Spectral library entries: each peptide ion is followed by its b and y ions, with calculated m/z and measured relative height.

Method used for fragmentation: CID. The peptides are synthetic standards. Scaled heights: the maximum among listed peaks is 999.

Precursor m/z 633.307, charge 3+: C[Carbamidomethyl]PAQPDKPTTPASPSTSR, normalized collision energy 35
<pre>
> 258.091; 30 (b2)
> 274.145; 20 (y5++)
> 329.128; 150 (b3)
> 363.199; 10 (y3)
> 401.706; 360 (y8++)
> 450.231; 30 (y4)
> 452.230; 40 (y9++)
> 457.186; 360 (b4)
> 498.234; 20 (b9++)
> 547.283; 260 (y5)
> 548.758; 130 (b10++)
> 551.280; 100 (y11++)
> 597.285; 20 (b11++)
> 615.328; 140 (y12++)
> 669.266; 40 (b6)
> 672.841; 20 (y13++)
> 676.319; 40 (b13++)
> 705.353; 90 (y7)
> 721.368; 999 (y14++)
> 768.362; 30 (b15++)
> 785.397; 60 (y15++)
> 797.361; 50 (b7)
> 802.405; 559 (y8)
> 820.916; 160 (y16++)
> 869.442; 20 (y17++)
> 903.453; 60 (y9)
> 995.461; 30 (b9)
> 1004.501; 20 (y10)
> 1096.509; 120 (b10)
> 1101.553; 50 (y11)
</pre>

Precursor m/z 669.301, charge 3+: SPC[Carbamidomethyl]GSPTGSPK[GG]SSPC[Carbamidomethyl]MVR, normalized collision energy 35
<pre>
> 274.187; 20 (y2)
> 283.133; 10 (y4++)
> 331.659; 60 (y5++)
> 345.123; 30 (b3)
> 375.175; 20 (y6++)
> 402.144; 40 (b4)
> 405.228; 10 (y3)
> 489.176; 110 (b5)
> 539.760; 60 (y8++)
> 565.258; 50 (y4)
> 585.764; 100 (b11++)
> 586.229; 40 (b6)
> 588.287; 999 (y9++)
> 629.280; 100 (b12++)
> 631.803; 410 (y10++)
> 660.313; 280 (y11++)
> 662.311; 250 (y5)
> 687.277; 40 (b7)
> 710.837; 20 (y12++)
> 721.322; 10 (b14++)
> 744.298; 50 (b8)
> 749.343; 170 (y6)
> 759.364; 500 (y13++)
> 801.338; 30 (b15++)
> 802.880; 80 (y14++)
> 831.330; 460 (b9)
> 836.375; 360 (y7)
> 866.858; 20 (b16++)
> 911.406; 250 (y16++)
> 916.392; 40 (b17++)
> 928.383; 20 (b10)
> 1078.513; 30 (y8)
> 1175.566; 40 (y9)
</pre>

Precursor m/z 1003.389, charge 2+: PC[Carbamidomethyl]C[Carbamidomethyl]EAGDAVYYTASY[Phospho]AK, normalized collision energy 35
<pre>
> 418.121; 90 (b3)
> 461.180; 70 (y3)
> 547.164; 180 (b4)
> 548.212; 160 (y4)
> 573.249; 30 (y9++)
> 618.201; 100 (b5)
> 619.249; 120 (y5)
> 666.281; 20 (y11++)
> 675.223; 50 (b6)
> 694.792; 20 (y12++)
> 720.296; 330 (y6)
> 730.311; 20 (y13++)
> 790.249; 400 (b7)
> 794.832; 40 (y14++)
> 861.287; 70 (b8)
> 874.847; 60 (y15++)
> 883.360; 280 (y7)
> 960.355; 300 (b9)
> 1046.423; 999 (y8)
> 1123.418; 180 (b10)
> 1145.491; 300 (y9)
> 1216.529; 370 (y10)
> 1286.482; 130 (b11)
> 1331.556; 140 (y11)
> 1387.529; 60 (b12)
> 1388.577; 390 (y12)
> 1458.566; 70 (b13)
> 1459.614; 260 (y13)
> 1545.599; 40 (b14)
> 1588.657; 50 (y14)
> 1748.687; 60 (y15)
> 1788.628; 20 (b15)
> 1859.665; 30 (b16)
</pre>

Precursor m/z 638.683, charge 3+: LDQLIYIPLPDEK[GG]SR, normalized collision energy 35
<pre>
> 229.118; 30 (b2)
> 357.177; 150 (b3)
> 423.209; 400 (y6++)
> 470.261; 180 (b4)
> 479.751; 10 (y7++)
> 504.289; 20 (y3)
> 528.278; 999 (y8++)
> 583.345; 220 (b5)
> 584.820; 370 (y9++)
> 666.351; 470 (y10++)
> 722.893; 370 (y11++)
> 746.408; 150 (b6)
> 748.358; 30 (y5)
> 779.435; 160 (y12++)
> 843.465; 100 (y13++)
> 845.411; 280 (y6)
> 859.492; 130 (b7)
> 900.978; 70 (y14++)
> 956.545; 20 (b8)
> 958.495; 20 (y7)
> 1055.548; 200 (y8)
> 1069.629; 50 (b9)
</pre>

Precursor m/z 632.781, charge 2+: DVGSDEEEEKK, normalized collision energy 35
<pre>
> 215.103; 40 (b2)
> 272.124; 20 (b3)
> 275.208; 100 (y2)
> 359.156; 30 (b4)
> 396.193; 20 (y6++)
> 404.250; 40 (y3)
> 453.706; 30 (y7++)
> 474.183; 80 (b5)
> 497.222; 100 (y8++)
> 525.733; 969 (y9++)
> 533.293; 130 (y4)
> 559.728; 70 (b10++)
> 575.267; 999 (y10++)
> 603.226; 70 (b6)
> 662.336; 100 (y5)
> 732.268; 80 (b7)
> 791.378; 200 (y6)
> 861.311; 30 (b8)
> 906.405; 130 (y7)
> 990.353; 120 (b9)
> 993.437; 100 (y8)
> 1050.459; 410 (y9)
> 1118.448; 50 (b10)
</pre>

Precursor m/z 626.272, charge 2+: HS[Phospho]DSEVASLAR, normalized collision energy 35
<pre>
> 175.119; 10 (y1)
> 246.156; 140 (y2)
> 259.158; 20 (y5++)
> 305.065; 360 (b2)
> 359.240; 250 (y3)
> 373.214; 30 (y7++)
> 403.639; 40 (b7++)
> 416.730; 20 (y8++)
> 420.091; 529 (b3)
> 446.272; 639 (y4)
> 447.155; 230 (b8++)
> 503.698; 20 (b9++)
> 507.124; 130 (b4)
> 517.309; 859 (y5)
> 539.216; 60 (b10++)
> 557.742; 20 (y10++)
> 616.378; 659 (y6)
> 636.166; 100 (b5)
> 735.234; 330 (b6)
> 745.420; 210 (y7)
> 806.272; 260 (b7)
> 832.452; 999 (y8)
> 893.304; 50 (b8)
> 947.479; 699 (y9)
> 1006.388; 40 (b9)
> 1077.425; 140 (b10)
> 1114.478; 430 (y10)
</pre>